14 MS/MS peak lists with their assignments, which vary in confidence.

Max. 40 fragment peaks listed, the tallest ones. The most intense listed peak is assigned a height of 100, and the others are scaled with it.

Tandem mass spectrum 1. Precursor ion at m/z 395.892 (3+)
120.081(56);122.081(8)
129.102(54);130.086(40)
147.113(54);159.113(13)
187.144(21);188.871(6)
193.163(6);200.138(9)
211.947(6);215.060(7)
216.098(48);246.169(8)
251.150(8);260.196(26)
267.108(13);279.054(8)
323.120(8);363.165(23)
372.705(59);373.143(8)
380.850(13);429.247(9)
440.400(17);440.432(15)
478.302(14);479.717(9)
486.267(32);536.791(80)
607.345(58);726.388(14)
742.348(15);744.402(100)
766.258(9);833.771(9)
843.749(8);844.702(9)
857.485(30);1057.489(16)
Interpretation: LTNIHEFALK (99%)
Mods: none | Precursor neutral mass: 1184.654 Da
Ions assigned:
744.402  y6
536.791  y9^2
372.705  y6^2
607.345  y5
120.081  imm F
147.113  y1
129.102  y1-H2O
216.098  internal TN
130.086  y1-NH3
486.267  y8^2
857.485  y7
260.196  y2
187.144  a2
726.388  y6-H2O
478.302  y4
267.108  internal HE
429.247  y7^2
251.150  internal IH

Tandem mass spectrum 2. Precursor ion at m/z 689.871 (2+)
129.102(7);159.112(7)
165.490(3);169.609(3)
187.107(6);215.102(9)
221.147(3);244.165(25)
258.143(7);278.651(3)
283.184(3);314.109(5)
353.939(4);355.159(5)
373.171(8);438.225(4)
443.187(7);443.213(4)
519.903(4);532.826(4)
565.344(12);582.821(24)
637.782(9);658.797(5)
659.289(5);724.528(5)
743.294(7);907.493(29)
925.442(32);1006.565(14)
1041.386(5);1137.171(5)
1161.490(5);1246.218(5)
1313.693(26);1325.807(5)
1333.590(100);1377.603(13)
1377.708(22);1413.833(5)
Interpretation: VDSAVDNIALHPK (90%)
Mods: none | Precursor neutral mass: 1377.727 Da
Ions assigned:
907.493  y8
244.165  y2
582.821  y11^2
1006.565  y9
565.344  y5
215.102  b2
373.171  b4
258.143  internal SAV
129.102  y1-H2O
187.107  a2
355.159  b4-H2O

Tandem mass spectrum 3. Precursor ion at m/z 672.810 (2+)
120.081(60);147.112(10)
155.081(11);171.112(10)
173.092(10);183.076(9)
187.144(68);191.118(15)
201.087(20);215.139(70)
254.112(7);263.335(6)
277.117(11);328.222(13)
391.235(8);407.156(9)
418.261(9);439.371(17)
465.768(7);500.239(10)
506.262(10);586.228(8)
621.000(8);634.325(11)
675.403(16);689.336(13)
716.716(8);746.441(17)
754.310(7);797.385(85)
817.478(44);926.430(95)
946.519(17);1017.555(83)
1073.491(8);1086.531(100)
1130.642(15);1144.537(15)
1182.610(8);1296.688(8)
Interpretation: EAAFEYQDLMK (99%)
Mods: none | Precursor neutral mass: 1343.605 Da
Ions assigned:
926.430  y7
797.385  y6
120.081  imm F
201.087  b2
1144.537  y9
634.325  y5
506.262  y4
147.112  y1
173.092  a2
183.076  b2-H2O
407.156  internal YQD
391.235  y3
1073.491  y8
254.112  b3-H2O

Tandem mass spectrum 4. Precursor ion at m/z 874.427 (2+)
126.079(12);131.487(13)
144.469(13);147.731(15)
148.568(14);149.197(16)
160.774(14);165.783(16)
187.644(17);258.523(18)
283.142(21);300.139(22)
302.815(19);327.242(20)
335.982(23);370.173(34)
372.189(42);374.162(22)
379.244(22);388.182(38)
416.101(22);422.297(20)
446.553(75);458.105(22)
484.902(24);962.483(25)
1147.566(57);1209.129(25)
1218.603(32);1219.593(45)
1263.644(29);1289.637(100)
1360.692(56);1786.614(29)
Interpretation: ASSAAAAANATVVDSNAEK (90%)
Mods: none | Precursor neutral mass: 1746.839 Da
Ions assigned:
1289.637  y13
1147.566  y11
1360.692  y14
388.182  b5
370.173  b5-H2O
1218.603  y12
962.483  y9

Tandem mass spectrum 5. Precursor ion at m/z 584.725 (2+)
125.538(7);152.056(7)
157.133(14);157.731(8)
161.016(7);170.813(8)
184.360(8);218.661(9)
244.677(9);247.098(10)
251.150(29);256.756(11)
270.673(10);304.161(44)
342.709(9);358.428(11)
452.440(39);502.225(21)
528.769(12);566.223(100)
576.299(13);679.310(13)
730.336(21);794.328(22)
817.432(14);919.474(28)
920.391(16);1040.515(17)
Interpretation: GDSDDIM[Oxidation]DER (90%)
Mods: oxidation on M7 | Precursor neutral mass: 1167.435 Da
Ions assigned:
566.223  y4
304.161  y2
794.328  y6
730.336  y6-CH4SO
502.225  y4-CH4SO
679.310  y5

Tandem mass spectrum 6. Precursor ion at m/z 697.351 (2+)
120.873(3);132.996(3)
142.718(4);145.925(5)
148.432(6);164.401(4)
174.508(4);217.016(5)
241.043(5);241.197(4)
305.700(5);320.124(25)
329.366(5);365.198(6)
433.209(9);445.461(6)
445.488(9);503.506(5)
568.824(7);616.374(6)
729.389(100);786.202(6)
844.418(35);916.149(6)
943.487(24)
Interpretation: SYSLVDPGNGSGLK (60%); something unlisted (40%)
Precursor neutral mass: 1392.687 Da
Ions assigned:
729.389  y8
844.418  y9
320.124  b3-H2O
943.487  y10
433.209  b4-H2O
365.198  y8^2

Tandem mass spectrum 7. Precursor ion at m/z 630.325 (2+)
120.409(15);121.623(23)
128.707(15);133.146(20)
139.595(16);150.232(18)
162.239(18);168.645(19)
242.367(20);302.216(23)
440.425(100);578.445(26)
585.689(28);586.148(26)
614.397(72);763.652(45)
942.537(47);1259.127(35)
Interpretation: ADMNDVIAALAR (60%); something unlisted (40%)
Precursor neutral mass: 1258.635 Da
Ions assigned:
614.397  y6
942.537  y9

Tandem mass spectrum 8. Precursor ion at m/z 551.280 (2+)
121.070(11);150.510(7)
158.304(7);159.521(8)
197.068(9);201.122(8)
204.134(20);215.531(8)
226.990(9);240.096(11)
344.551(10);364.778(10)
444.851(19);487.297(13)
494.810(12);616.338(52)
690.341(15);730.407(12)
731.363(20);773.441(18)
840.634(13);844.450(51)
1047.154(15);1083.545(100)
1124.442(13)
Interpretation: QELDEALQR (99%)
Mods: none | Precursor neutral mass: 1100.545 Da
Ions assigned:
616.338  y5
844.450  y7
731.363  y6
487.297  y4
240.096  b2-H2O

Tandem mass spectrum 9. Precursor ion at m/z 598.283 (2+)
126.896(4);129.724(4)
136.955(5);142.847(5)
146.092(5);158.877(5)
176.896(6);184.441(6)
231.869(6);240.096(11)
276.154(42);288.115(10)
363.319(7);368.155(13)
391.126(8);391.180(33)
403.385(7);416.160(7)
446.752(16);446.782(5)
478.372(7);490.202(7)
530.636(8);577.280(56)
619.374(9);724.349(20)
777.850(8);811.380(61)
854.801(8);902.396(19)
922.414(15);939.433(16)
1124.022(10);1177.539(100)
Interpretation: QQQSFSVDEK (99%)
Mods: none | Precursor neutral mass: 1194.551 Da
Ions assigned:
811.380  y7
577.280  y5
276.154  y2
391.180  y3
724.349  y6
902.396  b8-H2O
939.433  y8
922.414  y8-NH3
368.155  b3-NH3
240.096  b2-NH3

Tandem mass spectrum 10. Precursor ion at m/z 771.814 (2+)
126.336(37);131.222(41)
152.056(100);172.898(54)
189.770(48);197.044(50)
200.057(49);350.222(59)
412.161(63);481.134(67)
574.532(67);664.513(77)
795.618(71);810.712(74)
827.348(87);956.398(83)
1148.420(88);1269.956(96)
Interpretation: EVQDDESGDTYER (60%); something unlisted (40%)
Precursor neutral mass: 1541.613 Da
Ions assigned:
827.348  y7
956.398  y8

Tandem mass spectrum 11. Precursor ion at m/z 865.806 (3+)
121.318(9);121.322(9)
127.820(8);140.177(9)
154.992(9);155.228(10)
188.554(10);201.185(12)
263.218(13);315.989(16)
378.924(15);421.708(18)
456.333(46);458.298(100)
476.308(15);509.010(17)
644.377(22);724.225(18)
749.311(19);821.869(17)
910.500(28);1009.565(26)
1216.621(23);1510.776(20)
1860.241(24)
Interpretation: IVQGENVVAVLASVSDEIQWPLTK (60%); something unlisted (40%)
Precursor neutral mass: 2594.396 Da
Ions assigned:
458.298  y4
910.500  b9
1009.565  b10
1216.621  y10
644.377  y5

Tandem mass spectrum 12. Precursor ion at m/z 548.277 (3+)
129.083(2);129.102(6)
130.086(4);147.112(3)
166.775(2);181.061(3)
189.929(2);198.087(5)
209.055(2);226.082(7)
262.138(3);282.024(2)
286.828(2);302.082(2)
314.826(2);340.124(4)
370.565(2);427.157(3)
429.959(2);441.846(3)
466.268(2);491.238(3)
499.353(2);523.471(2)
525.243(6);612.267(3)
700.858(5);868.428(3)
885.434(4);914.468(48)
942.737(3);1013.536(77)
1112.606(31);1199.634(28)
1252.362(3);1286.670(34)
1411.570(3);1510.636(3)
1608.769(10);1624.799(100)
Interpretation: QNNSSVVGERPVNDK (99%)
Mods: none | Precursor neutral mass: 1641.809 Da
Ions assigned:
1013.536  y9
914.468  y8
1286.670  y12
1112.606  y10
1199.634  y11
226.082  b2-NH3
129.102  y1-H2O
700.858  y13^2
340.124  b3-NH3
130.086  y1-NH3
262.138  y2
147.112  y1
612.267  b6-H2O
427.157  b4-NH3

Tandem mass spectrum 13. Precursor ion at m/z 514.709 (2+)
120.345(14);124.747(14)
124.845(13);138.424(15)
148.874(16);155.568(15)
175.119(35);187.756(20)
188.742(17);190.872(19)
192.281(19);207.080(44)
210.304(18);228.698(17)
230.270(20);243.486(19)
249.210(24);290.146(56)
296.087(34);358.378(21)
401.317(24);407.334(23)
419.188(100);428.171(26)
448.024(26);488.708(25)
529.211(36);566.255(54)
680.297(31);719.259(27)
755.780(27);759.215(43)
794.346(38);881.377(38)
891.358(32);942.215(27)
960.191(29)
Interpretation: M[Oxidation]SNNFEDR (99%)
Mods: oxidation on M1 | Precursor neutral mass: 1027.403 Da
Ions assigned:
419.188  y3
290.146  y2
566.255  y4
207.080  a2
881.377  y7
794.346  y6
175.119  y1
680.297  y5

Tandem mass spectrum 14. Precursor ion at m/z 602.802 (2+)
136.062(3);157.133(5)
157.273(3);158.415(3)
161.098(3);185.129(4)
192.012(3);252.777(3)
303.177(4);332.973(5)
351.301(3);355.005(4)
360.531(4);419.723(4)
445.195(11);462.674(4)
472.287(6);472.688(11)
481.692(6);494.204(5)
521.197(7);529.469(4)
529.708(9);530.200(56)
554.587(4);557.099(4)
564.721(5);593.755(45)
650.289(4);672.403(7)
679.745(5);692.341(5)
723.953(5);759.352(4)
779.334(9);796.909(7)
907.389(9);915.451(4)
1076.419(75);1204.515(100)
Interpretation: ALLQESMEQR (90%)
Mods: none | Precursor neutral mass: 1203.589 Da
Ions assigned:
445.195  y7-H2O^2
907.389  y7
779.334  y6
157.133  a2
650.289  y5
185.129  b2
303.177  y2

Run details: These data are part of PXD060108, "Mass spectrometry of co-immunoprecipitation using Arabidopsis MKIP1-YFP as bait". organism=Arabidopsis thaliana. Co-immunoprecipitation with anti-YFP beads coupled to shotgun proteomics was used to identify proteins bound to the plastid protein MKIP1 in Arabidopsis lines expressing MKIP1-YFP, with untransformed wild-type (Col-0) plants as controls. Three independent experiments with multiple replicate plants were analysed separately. Proteolytic enzyme: trypsin. Instrument: Q Exactive. These are deconvoluted peaks, so an ion of higher charge, the precursor included, can appear at its 1+ m/z.